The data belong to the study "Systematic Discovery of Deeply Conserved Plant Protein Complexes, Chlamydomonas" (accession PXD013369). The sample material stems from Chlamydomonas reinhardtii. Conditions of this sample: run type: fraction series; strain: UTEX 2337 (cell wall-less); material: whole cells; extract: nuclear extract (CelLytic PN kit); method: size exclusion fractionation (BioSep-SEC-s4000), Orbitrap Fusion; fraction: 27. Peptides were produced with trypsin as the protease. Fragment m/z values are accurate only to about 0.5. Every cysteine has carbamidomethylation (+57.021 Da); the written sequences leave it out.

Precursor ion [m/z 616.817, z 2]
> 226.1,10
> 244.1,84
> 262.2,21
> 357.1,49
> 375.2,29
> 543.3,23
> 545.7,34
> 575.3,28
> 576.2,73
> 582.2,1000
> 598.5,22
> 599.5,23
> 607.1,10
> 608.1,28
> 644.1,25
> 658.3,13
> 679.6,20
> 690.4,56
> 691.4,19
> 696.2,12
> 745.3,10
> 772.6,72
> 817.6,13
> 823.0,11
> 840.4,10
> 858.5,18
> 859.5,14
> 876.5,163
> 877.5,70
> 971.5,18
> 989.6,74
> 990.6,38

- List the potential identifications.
  DQIWDSILSR, probability 99%

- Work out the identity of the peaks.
  244.1  b2
262.2  y2
357.1  b3
375.2  y3
543.3  b4
575.3  y5
690.4  y6
691.4  y6 isotope
840.4  b7-H2O
876.5  y7
877.5  y7 isotope
989.6  y8
990.6  y8 isotope

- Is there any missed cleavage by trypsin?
  No missed sites.

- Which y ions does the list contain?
  y2, y3, y5, y6, y7 and y8.

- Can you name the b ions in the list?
  b2, b3 and b4.